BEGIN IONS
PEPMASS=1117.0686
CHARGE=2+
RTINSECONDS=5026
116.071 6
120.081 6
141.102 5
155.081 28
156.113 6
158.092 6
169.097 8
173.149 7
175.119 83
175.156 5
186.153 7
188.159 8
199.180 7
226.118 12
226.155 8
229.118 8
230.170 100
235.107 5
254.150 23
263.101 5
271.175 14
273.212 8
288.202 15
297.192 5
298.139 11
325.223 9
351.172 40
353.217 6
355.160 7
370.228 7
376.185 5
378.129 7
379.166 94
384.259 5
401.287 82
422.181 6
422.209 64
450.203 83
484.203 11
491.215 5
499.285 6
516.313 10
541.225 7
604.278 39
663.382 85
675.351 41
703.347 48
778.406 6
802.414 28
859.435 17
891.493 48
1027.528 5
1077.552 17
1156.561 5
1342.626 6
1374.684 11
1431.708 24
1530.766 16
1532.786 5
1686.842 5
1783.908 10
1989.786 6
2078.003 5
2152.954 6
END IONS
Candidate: [TMT6plex]-C[Methylthio]APGVVGPAEADIDFDIIR (confidence 0.99)
Modifications: a TMT 6/10/11-plex tag on the N-terminus and methylthio (MMTS) blocking on C1 | Calculated monoisotopic mass: 2232.1122 Da | Error: +4.7 ppm | Bonds covered: 15 of 18 | Neutral mass: 2232.123 Da | Residues whose order the peaks leave open: P3-G4, P8-A9, A11-D12
Marked peaks: 230.170: intact tag | 379.166: b1 | 663.382: y5 | 450.203: b2 | 175.119: y1 | 401.287: y3 | 422.209: a2 | 891.493: y7 | 703.347: b5 | 675.351: a5 | 351.172: a1 | 604.278: b4 | 802.414: b6 | 155.081: internal-PG | 1431.708: y13 | 254.150: internal-PGV | 859.435: b7 | 1077.552: y9 | 1530.766: y14 | 288.202: y2 | 271.175: y2-NH3 | 226.118: internal-APG | 298.139: internal-PAE | 484.203: internal-PAEAD | 1374.684: y12 | 516.313: y4 | 1783.908: y17 | 169.097: internal-AP | 229.118: internal-DI | 355.160: internal-GPAE | 378.129: internal-DFD | 778.406: y6 | 120.081: Imm-F | 353.217: internal-PGVV | 158.092: y1-NH3 | 1342.626: b12 | 499.285: y4-NH3 | 376.185: internal-IDF | 235.107: internal-DF-CO | 491.215: internal-DIDF | 1156.561: b10 | 263.101: internal-DF | 1027.528: b9 | 141.102: internal-AP-CO | 384.259: y3-NH3

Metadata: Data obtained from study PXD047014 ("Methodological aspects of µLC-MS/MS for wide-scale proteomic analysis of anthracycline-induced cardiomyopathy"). Taxonomy: Oryctolagus cuniculus. Peptides were generated by digestion with trypsin. Mass spectrometer: Q Exactive. Fragmentation method: HCD.